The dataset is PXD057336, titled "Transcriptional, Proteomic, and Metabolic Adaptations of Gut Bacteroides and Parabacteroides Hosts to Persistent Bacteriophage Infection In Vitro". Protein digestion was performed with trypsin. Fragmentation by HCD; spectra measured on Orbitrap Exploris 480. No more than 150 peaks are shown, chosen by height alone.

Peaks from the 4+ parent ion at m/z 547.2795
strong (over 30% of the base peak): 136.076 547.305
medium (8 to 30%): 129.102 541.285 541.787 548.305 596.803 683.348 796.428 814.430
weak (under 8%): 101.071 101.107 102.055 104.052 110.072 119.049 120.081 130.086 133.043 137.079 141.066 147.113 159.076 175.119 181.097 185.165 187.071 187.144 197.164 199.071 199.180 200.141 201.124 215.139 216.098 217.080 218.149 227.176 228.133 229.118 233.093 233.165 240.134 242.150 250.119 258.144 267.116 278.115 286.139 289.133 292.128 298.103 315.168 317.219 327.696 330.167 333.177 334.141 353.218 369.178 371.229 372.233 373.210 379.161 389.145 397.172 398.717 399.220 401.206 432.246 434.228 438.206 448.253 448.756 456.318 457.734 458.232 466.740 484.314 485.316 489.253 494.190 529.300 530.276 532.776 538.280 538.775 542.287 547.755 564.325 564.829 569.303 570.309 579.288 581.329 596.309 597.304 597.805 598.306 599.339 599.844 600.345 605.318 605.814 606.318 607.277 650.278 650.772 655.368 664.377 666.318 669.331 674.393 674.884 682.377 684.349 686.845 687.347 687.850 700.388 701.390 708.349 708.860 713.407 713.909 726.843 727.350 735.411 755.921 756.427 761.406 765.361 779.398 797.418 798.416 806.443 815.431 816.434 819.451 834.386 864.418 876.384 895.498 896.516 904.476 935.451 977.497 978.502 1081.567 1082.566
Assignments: 147.113 y(1) +K, 218.149 y(2) +A, 317.219 y(3) +V, 432.246 y(4) +D, 569.303 y(5) +H, 683.348 y(6) +N, 796.428 y(7) +I, 398.717 y(7)^2, 895.498 y(8) +V, 448.253 y(8)^2, 1081.567 y(10) +GE, 541.285 y(10)^2, 605.318 y(11)^2 +Q, 686.845 y(12)^2 +Y, 458.232 y(12)^3, 258.144 b(2) +KE, 371.229 b(3) +I, 484.314 b(4) +L, 599.339 b(5) +D, 700.388 b(6) +T, 814.430 b(7) +N, 977.497 b(8) +Y, 489.253 b(8)^2, 935.451 b(16)^2, 129.102 y(1)-H2O, 130.086 y(1)-NH3, 200.141 y(2)-H2O, 201.124 y(2)-NH3, 666.318 y(6)-NH3, 779.398 y(7)-NH3, 532.776 y(10)-NH3^2, 596.309 y(11)-H2O^2, 596.803 y(11)-NH3^2, 240.134 b(2)-H2O, 353.218 b(3)-H2O, 581.329 b(5)-H2O, 682.377 b(6)-H2O, 101.107 a(1), 456.318 a(4), 159.076 int(GE-CO), 187.071 int(GE), 199.071 int(DT-H2O), 199.180 int(IL-CO), 216.098 int(TN), 217.080 int(DT), 227.176 int(IL), 228.133 int(IN), 229.118 int(LD), 250.119 int(NY-CO), 278.115 int(NY), 286.139 int(GEV), 292.128 int(YQ), 330.167 int(LDT), 379.161 int(TNY), 494.190 int(DTNY), 101.071 imm(Q), 102.055 imm(E), 110.072 imm(H), 136.076 imm(Y), 137.079 imm(Y) iso1, 372.233 b(3) iso1, 399.220 y(7)^2 iso1, 448.756 y(8)^2 iso1, 485.316 b(4) iso1, 541.787 y(10)^2 iso1, 542.287 y(10)^2 iso2, 570.309 y(5) iso1, 597.304 y(11)-NH3^2 iso1, 597.805 y(11)-NH3^2 iso2, 598.306 y(11)-NH3^2 iso3, 600.345 b(5) iso1, 684.349 y(6) iso1, 687.347 y(12)^2 iso1, 687.850 y(12)^2 iso2, 701.390 b(6) iso1, 815.431 b(7) iso1, 816.434 b(7) iso2, 978.502 b(8) iso1, 1082.566 y(10) iso1
Leading candidate: KEILDTNYQGEVINHDVAK, near certain, 99%
Modifications: none
Formula: C95H152N26O33
Order not fixed by the main ion series: K1-E2, G10-E11